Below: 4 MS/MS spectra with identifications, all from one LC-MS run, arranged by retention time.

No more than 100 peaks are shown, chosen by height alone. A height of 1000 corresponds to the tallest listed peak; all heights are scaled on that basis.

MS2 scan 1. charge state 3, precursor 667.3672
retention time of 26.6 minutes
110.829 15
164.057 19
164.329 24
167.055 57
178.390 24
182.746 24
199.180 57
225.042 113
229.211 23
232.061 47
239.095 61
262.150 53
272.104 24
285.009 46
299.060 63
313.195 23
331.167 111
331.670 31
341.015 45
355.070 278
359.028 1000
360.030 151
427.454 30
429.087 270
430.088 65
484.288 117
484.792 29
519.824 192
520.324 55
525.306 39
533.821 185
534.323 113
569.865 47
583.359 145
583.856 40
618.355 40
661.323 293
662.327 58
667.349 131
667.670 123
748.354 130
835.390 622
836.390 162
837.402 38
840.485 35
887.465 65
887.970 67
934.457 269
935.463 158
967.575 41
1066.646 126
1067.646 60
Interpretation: ILKRPTSNGVVSSPNSTSR [90%]
Theoretical neutral mass: 1999.0811 Da; Taxon: Homo sapiens; Order not fixed by the main ion series: K3-G9, P14-T17, S18-R19
Peak identities:
a2: 199.180
y2: 262.150
y6++: 331.167
y6++ M+1: 331.670
b9++: 484.288
b9++ M+1: 484.792
b10-NH3++: 525.306
b10++: 533.821
b10++ M+1: 534.323
b11++: 583.359
b11++ M+1: 583.856
b12-NH3++: 618.355
y6: 661.323
y6 M+1: 662.327
y7: 748.354
y8: 835.390
y8 M+1: 836.390
y17++: 887.465
y17++ M+1: 887.970
y9: 934.457
y9 M+1: 935.463
b9: 967.575
b10: 1066.646
b10 M+1: 1067.646

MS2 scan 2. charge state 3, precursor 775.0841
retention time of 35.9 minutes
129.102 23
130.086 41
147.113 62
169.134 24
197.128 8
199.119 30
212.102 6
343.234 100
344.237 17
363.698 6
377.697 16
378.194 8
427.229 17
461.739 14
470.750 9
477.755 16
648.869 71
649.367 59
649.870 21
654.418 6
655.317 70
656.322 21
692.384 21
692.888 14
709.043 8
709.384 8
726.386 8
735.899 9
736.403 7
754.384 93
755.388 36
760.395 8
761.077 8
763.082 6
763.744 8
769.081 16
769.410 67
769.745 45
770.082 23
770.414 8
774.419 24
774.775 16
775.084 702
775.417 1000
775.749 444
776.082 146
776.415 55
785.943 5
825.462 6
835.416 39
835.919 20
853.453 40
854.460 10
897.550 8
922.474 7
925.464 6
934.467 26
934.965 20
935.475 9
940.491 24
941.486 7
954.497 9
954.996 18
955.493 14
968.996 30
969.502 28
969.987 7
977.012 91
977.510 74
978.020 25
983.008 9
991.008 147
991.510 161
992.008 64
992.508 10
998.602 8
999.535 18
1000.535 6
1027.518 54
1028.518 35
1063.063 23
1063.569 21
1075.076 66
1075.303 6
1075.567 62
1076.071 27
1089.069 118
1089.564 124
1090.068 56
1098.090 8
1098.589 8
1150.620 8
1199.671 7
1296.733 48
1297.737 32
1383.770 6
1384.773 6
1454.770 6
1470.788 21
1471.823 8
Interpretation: [Acetyl]-RPTSNGVVSSPNSTSRPTLPVK [99%]
Theoretical neutral mass: 2322.2292 Da; Taxon: Homo sapiens; Order not fixed by the main ion series: P2-G6, N12-S13, S15-R16, P17-T18, P20-V21
Peak identities:
y1-H2O: 129.102
y1-NH3: 130.086
y1: 147.113
int(PV-CO): 169.134
int(PV): 197.128
b1: 199.119
int(PN): 212.102
y3: 343.234
y3 M+1: 344.237
b7++: 377.697
b7++ M+1: 378.194
b8++: 427.229
b9-H2O++: 461.739
b9++: 470.750
y12++: 648.869
y12++ M+1: 649.367
y12++ M+2: 649.870
y6: 654.418
b6: 655.317
b6 M+1: 656.322
y13++: 692.384
y13++ M+1: 692.888
y21+++: 709.043
y21+++ M+1: 709.384
a7: 726.386
y14++: 735.899
y14++ M+1: 736.403
b7: 754.384
b7 M+1: 755.388
p-H2O+++: 769.081
p-NH3+++: 769.410
p-NH3+++ M+1: 769.745
p-NH3+++ M+2: 770.082
p-NH3+++ M+3: 770.414
p+++: 775.084
p+++ M+1: 775.417
p+++ M+2: 775.749
p+++ M+3: 776.082
a8: 825.462
b16++: 835.416
b16++ M+1: 835.919
b8: 853.453
b8 M+1: 854.460
y8: 897.550
b9-H2O: 922.474
b18-H2O++: 925.464
b18++: 934.467
b18++ M+1: 934.965
b9: 940.491
b19++: 991.008
b19++ M+1: 991.510
b19++ M+2: 992.008
b19++ M+3: 992.508
y9: 998.602
b10: 1027.518
b10 M+1: 1028.518
y21++: 1063.063
y21++ M+1: 1063.569
b21++: 1089.069
b21++ M+1: 1089.564
b21++ M+2: 1090.068
y11: 1199.671
y12: 1296.733
y12 M+1: 1297.737
y13: 1383.770
y13 M+1: 1384.773
y14: 1470.788

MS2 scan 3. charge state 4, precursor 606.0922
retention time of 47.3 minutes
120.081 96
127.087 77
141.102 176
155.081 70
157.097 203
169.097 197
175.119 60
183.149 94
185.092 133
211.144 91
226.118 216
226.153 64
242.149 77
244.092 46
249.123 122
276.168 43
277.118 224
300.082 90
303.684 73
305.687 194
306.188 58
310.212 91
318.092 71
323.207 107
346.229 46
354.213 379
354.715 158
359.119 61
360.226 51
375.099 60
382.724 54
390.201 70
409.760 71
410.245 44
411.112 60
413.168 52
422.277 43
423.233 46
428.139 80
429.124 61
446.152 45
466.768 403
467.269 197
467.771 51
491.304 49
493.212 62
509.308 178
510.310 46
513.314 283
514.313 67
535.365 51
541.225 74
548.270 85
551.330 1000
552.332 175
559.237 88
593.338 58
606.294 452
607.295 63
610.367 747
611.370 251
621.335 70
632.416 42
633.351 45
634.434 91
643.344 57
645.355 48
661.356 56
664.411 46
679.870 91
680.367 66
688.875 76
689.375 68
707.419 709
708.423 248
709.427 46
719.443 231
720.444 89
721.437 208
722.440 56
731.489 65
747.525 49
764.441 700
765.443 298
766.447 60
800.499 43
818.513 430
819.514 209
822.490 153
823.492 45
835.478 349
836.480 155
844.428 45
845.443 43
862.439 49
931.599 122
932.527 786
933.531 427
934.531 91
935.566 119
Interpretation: SPPKVPIVIQDDSLPAGPPPQIR [99%]
Theoretical neutral mass: 2420.3427 Da; Taxon: Homo sapiens; Order not fixed by the main ion series: S1-P2, P3-V5, Q10-D12, P20-I22
Peak identities:
int(GP-CO): 127.087
int(PA-CO): 141.102
int(GP): 155.081
a2: 157.097
int(PA): 169.097
y1: 175.119
int(PI-CO): 183.149
b2: 185.092
int(PI): 211.144
int(PQ): 226.118
int(PK): 226.153
int(IQ): 242.149
int(QD): 244.092
int(DDS-H2O): 300.082
b6++: 303.684
y5++: 305.687
y5++ M+1: 306.188
int(VPI): 310.212
int(DDS): 318.092
int(PPK): 323.207
y6++: 354.213
y6++ M+1: 354.715
int(QDD): 359.119
b7++: 360.226
y7++: 382.724
b8++: 409.760
int(PPKV): 422.277
int(QDDS): 446.152
y9++: 466.768
y9++ M+1: 467.269
y9++ M+2: 467.771
b5: 509.308
b5 M+1: 510.310
y4: 513.314
y4 M+1: 514.313
y5-NH3: 593.338
y5: 610.367
y5 M+1: 611.370
int(PPKVPI): 632.416
b12++: 645.355
b13-H2O++: 679.870
b13-H2O++ M+1: 680.367
b13++: 688.875
b13++ M+1: 689.375
y6: 707.419
y6 M+1: 708.423
y6 M+2: 709.427
b7: 719.443
b7 M+1: 720.444
y7: 764.441
y7 M+1: 765.443
y7 M+2: 766.447
b8-H2O: 800.499
b8: 818.513
b8 M+1: 819.514
y8: 835.478
y8 M+1: 836.480
b9: 931.599
y9: 932.527
y9 M+1: 933.531
y9 M+2: 934.531

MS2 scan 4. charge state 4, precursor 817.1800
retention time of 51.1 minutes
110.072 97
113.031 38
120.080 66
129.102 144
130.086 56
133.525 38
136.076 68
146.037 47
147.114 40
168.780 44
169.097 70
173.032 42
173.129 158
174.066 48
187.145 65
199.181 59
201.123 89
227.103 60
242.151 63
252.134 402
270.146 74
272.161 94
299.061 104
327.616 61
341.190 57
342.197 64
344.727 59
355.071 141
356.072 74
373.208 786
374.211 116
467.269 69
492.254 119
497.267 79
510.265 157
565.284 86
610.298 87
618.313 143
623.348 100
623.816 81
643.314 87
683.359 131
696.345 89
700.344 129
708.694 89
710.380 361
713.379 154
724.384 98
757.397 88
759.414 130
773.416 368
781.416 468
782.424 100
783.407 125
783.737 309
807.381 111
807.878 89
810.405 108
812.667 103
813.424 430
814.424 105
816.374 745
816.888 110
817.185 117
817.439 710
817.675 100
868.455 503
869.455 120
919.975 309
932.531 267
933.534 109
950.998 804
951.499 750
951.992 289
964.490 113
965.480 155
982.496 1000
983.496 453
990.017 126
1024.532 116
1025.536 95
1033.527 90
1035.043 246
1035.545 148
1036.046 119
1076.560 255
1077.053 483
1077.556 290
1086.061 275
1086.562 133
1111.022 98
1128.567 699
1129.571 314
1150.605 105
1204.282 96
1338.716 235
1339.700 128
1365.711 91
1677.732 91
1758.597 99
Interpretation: SIAFHSAVSLDPIKSFEAPATINSASLHPEK via the M+1 peak [85%]
Theoretical neutral mass: 3263.6826 Da; Taxon: Homo sapiens; Order not fixed by the main ion series: S1-I2, F4-S6, A7-V8, S9-D11, P12-I13, K14-A18, P19-A20, T21-I22, P29-E30
Peak identities:
imm(H): 110.072
imm(F): 120.080
y1-H2O: 129.102
y1-NH3: 130.086
y1: 147.114
int(AP): 169.097
a2: 173.129
b2: 201.123
int(PE): 227.103
int(PAT-H2O): 252.134
int(PAT): 270.146
b3: 272.161
y3: 373.208
y3 M+1: 374.211
y4-H2O: 492.254
y4: 510.265
y5: 623.348
b6: 643.314
b7-H2O: 696.345
y6: 710.380
y7: 781.416
y7 M+1: 782.424
p-NH3++++: 812.667
b8: 813.424
b8 M+1: 814.424
y8: 868.455
y8 M+1: 869.455
b18++: 950.998
b18++ M+1: 951.499
y9-H2O: 964.490
y9-NH3: 965.480
y9: 982.496
y9 M+1: 983.496
b20++: 1035.043
b20++ M+1: 1035.545
b20++ M+2: 1036.046
b21-H2O++: 1076.560
b21-NH3++: 1077.053
b21-NH3++ M+1: 1077.556
b11: 1128.567
b11 M+1: 1129.571
b13: 1338.716

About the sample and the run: The biological source of the sample is Homo sapiens. The protease used was trypsin. Fragmentation | HCD.